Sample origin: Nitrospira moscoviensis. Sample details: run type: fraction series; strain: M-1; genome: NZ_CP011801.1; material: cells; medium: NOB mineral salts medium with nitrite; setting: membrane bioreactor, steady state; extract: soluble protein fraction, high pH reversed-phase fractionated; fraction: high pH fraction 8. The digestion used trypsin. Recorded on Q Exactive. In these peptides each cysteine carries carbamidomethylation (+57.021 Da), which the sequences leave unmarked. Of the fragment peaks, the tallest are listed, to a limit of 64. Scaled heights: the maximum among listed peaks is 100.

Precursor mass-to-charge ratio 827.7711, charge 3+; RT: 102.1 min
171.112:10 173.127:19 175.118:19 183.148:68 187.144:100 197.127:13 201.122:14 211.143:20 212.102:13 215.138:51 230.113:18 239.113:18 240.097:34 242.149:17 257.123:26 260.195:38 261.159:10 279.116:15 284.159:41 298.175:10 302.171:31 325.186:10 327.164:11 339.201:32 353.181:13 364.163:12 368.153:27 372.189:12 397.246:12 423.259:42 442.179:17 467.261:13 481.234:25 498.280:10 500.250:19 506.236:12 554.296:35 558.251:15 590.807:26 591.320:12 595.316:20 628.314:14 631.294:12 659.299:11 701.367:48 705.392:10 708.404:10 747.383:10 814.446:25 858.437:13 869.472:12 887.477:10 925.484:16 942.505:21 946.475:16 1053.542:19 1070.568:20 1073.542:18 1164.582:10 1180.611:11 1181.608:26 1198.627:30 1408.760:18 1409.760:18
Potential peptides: {"TLSLTQSGVADPIQQQIFMYLK": "99%"}
PTMs: none | Chemical formula: C112H181N27O34S | Calculated mass: 2480.2985 Da | Cleavages seen: 12 of 21 | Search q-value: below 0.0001 | From protein: Uncharacterized protein (NITMOv2_1415, A0A0K2GB78) | Location: 31-52 | Organism: Nitrospira moscoviensis | Measured neutral mass: 2480.291 Da
Peak labels: 171.112 int VA | 173.127 int LS-CO | 183.148 int PI-CO | 187.144 a2 | 197.127 b2-H2O | 201.122 int LS | 211.143 int PI | 212.102 int TQ-H2O | 215.138 b2 | 230.113 int TQ | 242.149 int IQ | 257.123 int QQ | 260.195 y2 | 261.159 int IF | 279.116 int FM | 284.159 b3-H2O | 302.171 b3 | 339.201 int PIQ | 372.189 int QSGV | 397.246 b4-H2O | 423.259 y3 | 442.179 int FMY | 467.261 int PIQQ | 554.296 y4 | 595.316 int PIQQQ | 701.367 y5 | 708.404 int PIQQQI | 814.446 y6 | 869.472 b9-H2O | 887.477 b9 | 925.484 y7-NH3 | 942.505 y7 | 1053.542 y8-NH3 | 1070.568 y8 | 1073.542 b11 | 1181.608 y9-NH3 | 1198.627 y9 | 1408.760 y11 | 1409.760 y11 isotope